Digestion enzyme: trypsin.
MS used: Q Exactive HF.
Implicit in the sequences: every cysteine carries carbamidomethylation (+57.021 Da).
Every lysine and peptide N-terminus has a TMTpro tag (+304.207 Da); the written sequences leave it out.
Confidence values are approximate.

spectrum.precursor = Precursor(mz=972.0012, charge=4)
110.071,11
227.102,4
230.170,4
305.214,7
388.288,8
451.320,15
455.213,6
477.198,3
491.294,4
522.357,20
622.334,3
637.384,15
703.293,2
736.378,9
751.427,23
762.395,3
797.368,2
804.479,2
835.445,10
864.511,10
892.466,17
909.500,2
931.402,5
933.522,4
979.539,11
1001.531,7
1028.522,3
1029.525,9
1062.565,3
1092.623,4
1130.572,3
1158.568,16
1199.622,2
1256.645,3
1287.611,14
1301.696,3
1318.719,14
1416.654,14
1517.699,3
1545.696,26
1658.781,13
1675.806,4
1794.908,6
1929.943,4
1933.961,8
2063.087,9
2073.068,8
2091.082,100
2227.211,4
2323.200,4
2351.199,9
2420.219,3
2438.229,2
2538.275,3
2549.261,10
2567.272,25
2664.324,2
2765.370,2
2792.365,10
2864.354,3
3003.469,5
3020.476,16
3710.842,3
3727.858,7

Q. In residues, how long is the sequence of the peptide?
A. Number of residues: 25.

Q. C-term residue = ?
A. Lysine (K).

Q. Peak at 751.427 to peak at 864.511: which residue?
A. The observed gap, 113.084, agrees with the residue mass of leucine or isoleucine (L/I), 113.084.

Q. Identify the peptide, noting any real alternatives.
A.
  WMNVGHEEEELKPYSEPELDLNDAK [0.99]

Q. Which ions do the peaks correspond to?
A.
2091.082  b12
1545.696  b10
2567.272  b16
751.427  y4
522.357  y2
892.466  b5
1158.568  b7
637.384  y3
451.320  y1
1416.654  b9
1287.611  b8
1318.719  y9
1658.781  b11
979.539  y6
110.071  imm H
2549.261  b16-18
864.511  y5
835.445  b4
1029.525  b6
2063.087  a12
2351.199  b14
736.378  b3
2073.068  b12-18
1001.531  a6
305.214  cleaved tag
455.213  internal-PELD
1794.908  y13
3003.469  b20-18
1092.623  y7
2227.211  y14
491.294  b1
227.102  internal-EP
2323.200  a14
622.334  b2
2420.219  b15-18
477.198  internal-PYSE
1130.572  a7
1301.696  y9-17
1517.699  a10
2664.324  b17
2438.229  b15
804.479  internal-EELK
703.293  internal-PYSEPE

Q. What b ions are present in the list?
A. b1, b2, b3, b4, b5, b6, b7, b8, b9, b10, b11, b12, b14, b15, b16 and b17.

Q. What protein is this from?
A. Serine/threonine-protein kinase MARK1 (Mark1, O08678), residues 310 to 334.